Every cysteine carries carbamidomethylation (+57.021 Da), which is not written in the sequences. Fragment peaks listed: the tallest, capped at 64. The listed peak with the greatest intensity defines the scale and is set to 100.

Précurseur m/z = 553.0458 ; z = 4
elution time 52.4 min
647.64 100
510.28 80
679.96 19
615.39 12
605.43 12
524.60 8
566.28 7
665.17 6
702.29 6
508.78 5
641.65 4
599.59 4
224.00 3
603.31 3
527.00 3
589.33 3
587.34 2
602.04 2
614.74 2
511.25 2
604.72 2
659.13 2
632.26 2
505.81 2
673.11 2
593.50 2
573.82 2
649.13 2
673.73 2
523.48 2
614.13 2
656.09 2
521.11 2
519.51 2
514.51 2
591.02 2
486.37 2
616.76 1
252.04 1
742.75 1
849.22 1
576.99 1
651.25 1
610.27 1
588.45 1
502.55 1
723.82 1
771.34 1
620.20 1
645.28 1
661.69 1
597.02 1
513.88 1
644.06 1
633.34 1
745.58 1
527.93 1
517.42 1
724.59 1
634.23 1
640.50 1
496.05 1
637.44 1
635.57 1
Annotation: 615.39 is y6-NH3 or y17+++, 632.26 is y6, 633.34 is y6 13C, 647.64 is y18+++, 679.96 is y19+++
Peptide candidates:
1. DGPPFATGRPHHGHLLASTIK (99%)
PTMs: none | Molecular formula: C99H153N31O27 | Calculated mass: 2208.1552 Da | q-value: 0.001 | Species: Schizosaccharomyces pombe | Measured neutral mass: 2208.154 Da | Order taken from the database: D1-G2, P4-L15, L16-K21

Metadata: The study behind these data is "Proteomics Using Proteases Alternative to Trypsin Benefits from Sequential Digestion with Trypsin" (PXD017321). The sample under study is from Schizosaccharomyces pombe OY26. Conditions of this sample: strain: oy26; material: whole cell lysate; extract: in-gel digest with AspN. The protease used was Asp-N. Run on LTQ Orbitrap Elite, fragmented with CID. Expect fragment mass errors of up to 0.5 m/z.